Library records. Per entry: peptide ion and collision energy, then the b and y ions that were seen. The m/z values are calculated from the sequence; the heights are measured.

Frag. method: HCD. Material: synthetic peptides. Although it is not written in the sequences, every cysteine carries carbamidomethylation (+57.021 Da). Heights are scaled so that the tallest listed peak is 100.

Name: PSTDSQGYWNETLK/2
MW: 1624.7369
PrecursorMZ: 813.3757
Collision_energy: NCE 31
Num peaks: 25
147.11 27 y1+
185.09 48 b2+
260.20 22 y2+
286.14 12 b3+
361.24 30 y3+
401.17 64 b4+
488.20 15 b5+
490.29 20 y4+
604.33 44 y5+
616.26 16 b6+
673.28 5 b7+
764.85 2 y13++
790.41 59 y6+
836.34 11 b8+
953.47 25 y7+
1010.49 100 y8+
1022.42 6 b9+
1136.46 5 b10+
1138.55 20 y9+
1225.58 42 y10+
1265.51 5 b11+
1340.61 24 y11+
1366.55 3 b12+
1441.66 29 y12+
1528.69 27 y13+

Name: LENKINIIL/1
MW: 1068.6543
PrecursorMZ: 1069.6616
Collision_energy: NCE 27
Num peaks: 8
357.18 10 b3+
485.27 29 b4+
598.36 56 b5+
712.40 36 b6+
713.49 4 y6+
825.48 100 b7+
827.53 8 y7+
938.57 62 b8+

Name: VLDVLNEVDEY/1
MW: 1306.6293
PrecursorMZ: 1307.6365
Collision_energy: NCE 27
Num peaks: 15
213.16 11 b2+
311.12 3 y2+
328.19 72 b3+
426.15 4 y3+
427.26 64 b4+
525.22 5 y4+
540.34 39 b5+
654.26 2 y5+
654.38 26 b6+
768.30 15 y6+
783.42 100 b7+
881.39 10 y7+
882.49 32 b8+
997.52 18 b9+
1126.56 10 b10+

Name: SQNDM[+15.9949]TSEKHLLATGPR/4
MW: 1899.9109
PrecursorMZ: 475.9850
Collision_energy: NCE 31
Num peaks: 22
175.12 4 y1+
215.62 2 y4++
216.10 26 b2+
272.17 5 y2+
329.19 18 y3+
430.24 45 y4+
432.76 12 y8++
445.17 3 b4+
486.26 3 y13+++
496.80 7 y9++
501.28 100 y5+
524.60 7 y14+++
562.61 11 y15+++
587.74 4 b10++
604.84 17 y11++
614.36 54 y6+
644.29 3 b11++
655.36 17 y12++
727.45 18 y7+
728.88 7 y13++
786.40 4 y14++
864.51 11 y8+

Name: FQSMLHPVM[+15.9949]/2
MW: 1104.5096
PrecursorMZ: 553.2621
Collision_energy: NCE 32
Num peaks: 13
166.05 87 y1+
265.12 10 y2+
276.13 45 b2+
362.17 60 y3+
363.17 11 b3+
479.73 2 y8++
499.23 17 y4+
612.32 9 y5+
743.36 11 y6+
744.35 10 b6+
830.39 100 y7+
940.47 4 b8+
958.45 6 y8+

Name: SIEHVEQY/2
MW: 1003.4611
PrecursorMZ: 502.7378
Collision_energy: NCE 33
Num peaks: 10
182.08 100 y1+
201.12 27 b2+
310.14 6 y2+
330.17 3 b3+
348.17 26 b6++
467.22 74 b4+
566.29 56 b5+
695.34 69 b6+
804.35 5 y6+
823.39 23 b7+

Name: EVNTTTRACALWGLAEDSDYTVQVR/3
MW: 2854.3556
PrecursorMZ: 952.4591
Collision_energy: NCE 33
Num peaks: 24
175.12 63 y1+
229.12 10 b2+
274.19 20 y2+
402.25 47 y3+
444.21 12 b4+
501.31 28 y4+
602.36 24 y5+
702.34 15 b12++
730.85 82 b13++
765.43 84 y6+
802.41 12 b7+
880.45 45 y7+
967.48 83 y8+
1033.47 22 b9+
1082.51 89 y9+
1104.51 33 b10+
1211.55 85 y10+
1217.59 100 b11+
1282.59 93 y11+
1395.68 23 y12+
1403.67 20 b12+
1452.70 57 y13+
1460.70 44 b13+
1644.82 15 b15+

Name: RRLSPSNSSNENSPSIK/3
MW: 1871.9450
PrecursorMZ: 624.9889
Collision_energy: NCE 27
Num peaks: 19
147.11 50 y1+
257.17 7 b4++
260.20 16 y2+
347.23 7 y3+
444.28 24 y4+
449.75 7 b8++
493.26 9 b9++
531.31 5 y5+
550.28 9 b10++
614.81 24 b11++
645.36 12 y6+
671.83 29 b12++
680.82 10 y13++
715.34 67 b13++
807.38 100 b15++
863.93 84 b16++
888.44 7 y8+
975.47 9 y9+
1062.51 7 y10+

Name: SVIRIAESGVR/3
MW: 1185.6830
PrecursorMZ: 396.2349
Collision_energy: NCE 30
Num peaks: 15
175.12 15 y1+
187.11 7 b2+
228.65 2 b4++
274.19 1 y2+
331.21 4 y3+
418.24 13 y4+
444.26 7 y8++
456.29 4 b4+
500.80 100 y9++
547.28 6 y5+
550.33 10 y10++
569.38 4 b5+
618.32 5 y6+
640.41 2 b6+
731.40 6 y7+

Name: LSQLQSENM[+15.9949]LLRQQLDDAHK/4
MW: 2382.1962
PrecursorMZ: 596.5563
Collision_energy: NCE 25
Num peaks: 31
147.11 5 y1+
201.12 34 b2+
329.18 42 b3+
355.21 5 y3+
442.27 22 b4+
446.25 3 y11+++
470.24 5 y4+
495.26 3 y12+++
533.28 37 y13+++
555.79 42 y9++
570.32 29 b5+
576.29 20 y14+++
585.26 36 y5+
605.30 66 y15+++
612.33 86 y10++
647.99 36 y16+++
668.87 100 y11++
685.68 61 y17+++
698.35 12 y6+
728.37 37 y18+++
742.39 37 y12++
757.38 68 y19+++
799.41 88 y13++
843.44 12 b14++
863.93 15 y14++
900.44 12 b8+
907.45 56 y15++
954.46 5 y8+
971.48 22 y16++
1028.02 22 y17++
1047.48 7 b9+

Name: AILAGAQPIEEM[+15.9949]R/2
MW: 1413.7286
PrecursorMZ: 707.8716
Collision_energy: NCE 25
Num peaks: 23
175.12 1 y1+
185.13 23 b2+
298.21 34 b3+
322.15 3 y2+
369.25 14 b4+
395.69 1 y6++
426.27 7 b5+
451.20 4 y3+
459.72 3 y7++
497.31 16 b6+
523.75 3 y9++
559.27 12 y10++
580.24 7 y4+
615.81 29 y11++
625.37 18 b7+
693.32 2 y5+
790.38 100 y6+
835.50 1 b9+
918.43 26 y7+
989.47 13 y8+
1046.49 50 y9+
1117.53 28 y10+
1230.61 10 y11+

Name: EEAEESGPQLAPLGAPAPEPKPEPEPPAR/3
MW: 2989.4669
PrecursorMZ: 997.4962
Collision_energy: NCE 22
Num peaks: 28
259.09 4 b2+
330.13 6 b3+
440.26 6 y4+
459.17 6 b4+
559.30 6 y10++
588.21 10 b5+
666.36 2 y6+
672.35 10 y12++
675.25 8 b6+
732.27 8 b7+
756.40 30 y14++
791.91 4 y15++
820.43 12 y16++
892.45 2 y8+
925.49 100 y18++
957.38 4 b9+
961.01 60 y19++
1017.55 14 y20++
1070.46 12 b10+
1081.58 2 y21++
1130.11 36 y22++
1141.50 18 b11+
1158.62 30 y23++
1202.14 30 y24++
1266.66 8 y25++
1331.18 2 y26++
1366.70 2 y27++
1479.70 4 b15+